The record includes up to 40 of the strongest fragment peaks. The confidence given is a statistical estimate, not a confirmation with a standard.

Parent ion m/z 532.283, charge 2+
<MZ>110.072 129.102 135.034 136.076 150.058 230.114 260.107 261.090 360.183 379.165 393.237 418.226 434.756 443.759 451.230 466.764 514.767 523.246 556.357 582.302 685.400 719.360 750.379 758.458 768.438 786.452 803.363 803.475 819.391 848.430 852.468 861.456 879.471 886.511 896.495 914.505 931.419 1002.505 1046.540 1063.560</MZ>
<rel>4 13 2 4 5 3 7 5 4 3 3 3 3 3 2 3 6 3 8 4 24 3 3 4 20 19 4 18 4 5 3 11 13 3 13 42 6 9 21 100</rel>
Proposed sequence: SKRALETQM
Estimated probability: 99%
Molecular formula: C43H78N14O15S
Bond coverage: 5 of 8
Annotated peaks:
y1 150.058
y3 379.165
y7 848.430
b5 556.357
b6 685.400
b7 786.452
b8 914.505
y2-H2O 260.107
y2-NH3 261.090
b7-H2O 768.438
b8-H2O 896.495
a7 758.458
a8 886.511
precursor 1063.560

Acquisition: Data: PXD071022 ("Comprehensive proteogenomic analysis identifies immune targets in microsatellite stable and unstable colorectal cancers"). Taxon: Homo sapiens. Sample conditions: material: primary tumor tissue (colon); clinical group: colorectal adenocarcinoma; extract: HLA class I peptides (W6/32 immunoprecipitation). No protease was added before measurement. Tandem mass spectra were obtained on Orbitrap Ascend.